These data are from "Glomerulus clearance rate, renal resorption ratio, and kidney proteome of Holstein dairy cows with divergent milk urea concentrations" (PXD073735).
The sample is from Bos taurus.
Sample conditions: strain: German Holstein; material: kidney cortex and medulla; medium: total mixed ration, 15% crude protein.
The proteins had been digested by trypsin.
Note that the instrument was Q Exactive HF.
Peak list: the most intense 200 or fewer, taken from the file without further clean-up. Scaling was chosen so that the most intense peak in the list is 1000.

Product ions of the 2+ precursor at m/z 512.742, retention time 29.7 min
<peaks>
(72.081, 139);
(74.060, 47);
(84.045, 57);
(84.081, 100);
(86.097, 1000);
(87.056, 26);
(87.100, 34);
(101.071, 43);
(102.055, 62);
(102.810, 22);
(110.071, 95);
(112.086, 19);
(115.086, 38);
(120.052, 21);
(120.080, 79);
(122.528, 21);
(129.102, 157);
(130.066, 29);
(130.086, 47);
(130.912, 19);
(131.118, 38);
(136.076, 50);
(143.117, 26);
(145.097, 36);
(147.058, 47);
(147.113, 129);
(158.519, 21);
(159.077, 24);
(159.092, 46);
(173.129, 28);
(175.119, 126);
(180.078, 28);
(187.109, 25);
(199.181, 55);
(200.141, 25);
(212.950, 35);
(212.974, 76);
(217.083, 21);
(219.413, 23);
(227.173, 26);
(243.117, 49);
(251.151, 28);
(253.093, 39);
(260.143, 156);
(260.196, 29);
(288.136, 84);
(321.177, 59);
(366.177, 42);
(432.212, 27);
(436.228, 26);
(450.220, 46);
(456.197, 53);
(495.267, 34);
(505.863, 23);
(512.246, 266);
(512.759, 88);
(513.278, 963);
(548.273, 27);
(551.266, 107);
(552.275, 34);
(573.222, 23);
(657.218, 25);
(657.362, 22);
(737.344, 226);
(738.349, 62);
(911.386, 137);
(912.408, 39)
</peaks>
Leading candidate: IC(+71.04)WTESSK [firm, 99%]
Matched intensity: 47% | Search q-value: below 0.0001 | Protein's organism: Bos taurus | Observed mass: 1023.469 Da | Stretches of unproven order: none
Annotated peaks: T immonium at 74.060, E-H2O immonium at 84.045, K-NH3 immonium at 84.081, L/I immonium at 86.097, L/I immonium 13C at 87.100, E immonium at 102.055, y1-H2O at 129.102, y1-NH3 at 130.086, y1 at 147.113, W immonium at 159.092, int(ES) at 217.083, a2 at 260.143, b2 at 288.136, y3 at 321.177, y4-H2O at 432.212, y4 at 450.220, y7^2 at 456.197, y5 at 551.266, y6 at 737.344, y6 13C at 738.349, y7 at 911.386